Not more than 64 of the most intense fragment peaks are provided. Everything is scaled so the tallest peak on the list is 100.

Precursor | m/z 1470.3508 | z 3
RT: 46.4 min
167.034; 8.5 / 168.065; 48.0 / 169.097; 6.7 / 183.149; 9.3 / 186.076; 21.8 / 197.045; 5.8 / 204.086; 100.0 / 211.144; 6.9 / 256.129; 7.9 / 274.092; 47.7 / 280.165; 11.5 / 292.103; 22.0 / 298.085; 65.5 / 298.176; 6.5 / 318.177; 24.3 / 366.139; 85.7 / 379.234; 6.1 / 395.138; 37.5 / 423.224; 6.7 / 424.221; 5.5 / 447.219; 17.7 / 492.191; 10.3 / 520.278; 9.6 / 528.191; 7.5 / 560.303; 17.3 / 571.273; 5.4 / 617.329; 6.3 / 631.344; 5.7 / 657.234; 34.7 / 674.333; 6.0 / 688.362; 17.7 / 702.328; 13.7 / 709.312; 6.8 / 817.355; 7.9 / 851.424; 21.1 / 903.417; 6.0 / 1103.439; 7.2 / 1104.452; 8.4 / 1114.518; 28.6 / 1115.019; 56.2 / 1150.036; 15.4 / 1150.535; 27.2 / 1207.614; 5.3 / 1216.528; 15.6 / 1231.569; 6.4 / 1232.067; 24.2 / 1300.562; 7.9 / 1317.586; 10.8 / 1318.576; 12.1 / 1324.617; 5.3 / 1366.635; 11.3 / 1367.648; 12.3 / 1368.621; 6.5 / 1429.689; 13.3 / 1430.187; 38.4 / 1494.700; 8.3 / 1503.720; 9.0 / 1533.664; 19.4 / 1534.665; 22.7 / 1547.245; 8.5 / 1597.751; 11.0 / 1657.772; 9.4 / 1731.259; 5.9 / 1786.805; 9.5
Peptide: C[Pyro-carbamidomethyl]GPPPPIDNGDITSFPLSVYAPASSVEYQC[Carbamidomethyl]QNLYQLEGNK - likely
Precursor neutral mass: 4408.031 Da
Labelled peaks:
- internal PAS, 256.129
- internal PLS-H2O, 280.165
- b3, 298.085
- internal PLS, 298.176
- y3, 318.177
- b4, 395.138
- internal PPID, 423.224
- y4, 447.219
- b5, 492.191
- internal PPPID, 520.278
- y5, 560.303
- internal PASSVE, 571.273
- internal PPPPID, 617.329
- internal PLSVYA, 631.344
- a7, 674.333
- y6, 688.362
- b7, 702.328
- b8, 817.355
- y7, 851.424
- b11, 1103.439
- b11 isotope, 1104.452
- y19++, 1114.518
- y19++ isotope, 1115.019
- y20++, 1150.036
- y20++ isotope, 1150.535
- b12, 1216.528
- y21++, 1231.569
- b13-NH3, 1300.562
- b13, 1317.586
- y23++, 1324.617
- y11, 1366.635
- y11 isotope, 1367.648
- y25++, 1429.689
- y25++ isotope, 1430.187
- y12, 1494.700
- b15-H2O, 1533.664
- b15-H2O isotope, 1534.665
- y13, 1657.772
- y14, 1786.805

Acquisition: Experimental condition: material: plasma. Digestion was done with trypsin. Fragmentation: HCD.